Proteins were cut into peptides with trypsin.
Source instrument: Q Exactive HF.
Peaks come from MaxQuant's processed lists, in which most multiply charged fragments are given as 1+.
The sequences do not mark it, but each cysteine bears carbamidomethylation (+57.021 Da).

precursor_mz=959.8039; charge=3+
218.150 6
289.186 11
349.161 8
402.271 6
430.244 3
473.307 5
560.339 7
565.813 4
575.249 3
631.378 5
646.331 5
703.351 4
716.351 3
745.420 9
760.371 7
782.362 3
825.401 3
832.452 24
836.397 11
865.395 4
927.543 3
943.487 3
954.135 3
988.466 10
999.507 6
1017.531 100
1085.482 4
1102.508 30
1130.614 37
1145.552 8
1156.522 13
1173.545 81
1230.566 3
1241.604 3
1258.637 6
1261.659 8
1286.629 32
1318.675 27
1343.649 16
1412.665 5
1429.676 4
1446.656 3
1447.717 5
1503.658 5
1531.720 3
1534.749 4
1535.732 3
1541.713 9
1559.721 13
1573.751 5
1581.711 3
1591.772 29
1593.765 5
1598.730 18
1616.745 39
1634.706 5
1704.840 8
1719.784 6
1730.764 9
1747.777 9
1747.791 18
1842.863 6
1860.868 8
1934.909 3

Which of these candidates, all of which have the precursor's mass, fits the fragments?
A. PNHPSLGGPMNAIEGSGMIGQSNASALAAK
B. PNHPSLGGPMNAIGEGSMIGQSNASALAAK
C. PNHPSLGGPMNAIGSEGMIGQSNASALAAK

Candidate C, PNHPSLGGPMNAIGSEGMIGQSNASALAAK.

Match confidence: near certain, 99%
Peak annotations: 218.15: y2 | 289.19: y3 | 349.16: b3 | 402.27: y4 | 473.31: y5 | 560.34: y6 | 565.81: y12 2+ | 631.38: y7 | 646.33: b6 | 703.35: b7 | 745.42: y8 | 760.37: b8 | 832.45: y9 | 865.40: b18-H2O 2+ | 943.49: y10-NH3 | 954.14: prec-NH3 3+ | 988.47: b10 | 1017.53: y11 | 1085.48: b11-NH3 | 1102.51: b11 | 1130.61: y12 | 1145.55: a12 | 1156.52: b12-NH3 | 1173.55: b12 | 1258.64: a13 | 1261.66: y13 | 1286.63: b13 | 1318.68: y14 | 1343.65: b14 | 1412.67: b15-H2O | 1447.72: y15 | 1531.72: a16 | 1534.75: y16 | 1541.71: b16-H2O | 1559.72: b16 | 1573.75: y17-H2O | 1591.77: y17 | 1598.73: b17-H2O | 1616.75: b17 | 1704.84: y18 | 1719.78: a18 | 1730.76: b18-NH3 | 1747.79: b18 | 1842.86: b19-H2O | 1860.87: b19